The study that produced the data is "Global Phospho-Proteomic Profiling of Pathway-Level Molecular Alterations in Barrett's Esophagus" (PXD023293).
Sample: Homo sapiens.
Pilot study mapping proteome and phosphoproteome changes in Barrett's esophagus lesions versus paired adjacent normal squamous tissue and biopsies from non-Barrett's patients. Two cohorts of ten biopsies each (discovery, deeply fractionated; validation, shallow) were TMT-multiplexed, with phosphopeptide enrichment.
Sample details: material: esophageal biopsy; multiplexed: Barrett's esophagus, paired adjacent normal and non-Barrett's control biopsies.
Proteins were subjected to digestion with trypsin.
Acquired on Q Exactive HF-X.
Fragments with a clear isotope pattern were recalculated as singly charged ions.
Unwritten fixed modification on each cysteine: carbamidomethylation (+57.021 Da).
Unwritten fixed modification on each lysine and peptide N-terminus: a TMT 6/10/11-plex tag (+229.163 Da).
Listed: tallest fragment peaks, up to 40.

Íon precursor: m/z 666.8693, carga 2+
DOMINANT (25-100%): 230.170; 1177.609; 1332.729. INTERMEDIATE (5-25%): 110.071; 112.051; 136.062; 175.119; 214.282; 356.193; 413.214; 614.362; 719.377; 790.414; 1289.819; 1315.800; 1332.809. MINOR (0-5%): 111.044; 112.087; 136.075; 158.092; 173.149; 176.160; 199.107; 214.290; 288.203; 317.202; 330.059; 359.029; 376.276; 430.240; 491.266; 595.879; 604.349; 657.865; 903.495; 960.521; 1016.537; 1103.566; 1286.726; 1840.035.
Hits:
1. SSSLDALGPTR 99%
Chemical formula: C53[13C]4H98N15[15N]O20
Backbone bonds with an ion: 8 of 10
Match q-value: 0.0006
Residues the ladder does not order: P9-T10
Peak annotations: 175.119 (y1) | 430.240 (y4) | 614.362 (y6) | 1016.537 (y10) | 317.202 (b1) | 491.266 (b3) | 604.349 (b4) | 719.377 (b5) | 790.414 (b6) | 903.495 (b7) | 960.521 (b8) | 158.092 (y1-NH3) | 356.193 (y3-NH3) | 413.214 (y4-NH3) | 657.865 (precursor-H2O++) | 1332.729 (precursor) | 112.087 (Imm-R-NH3) | 230.170 (intact tag)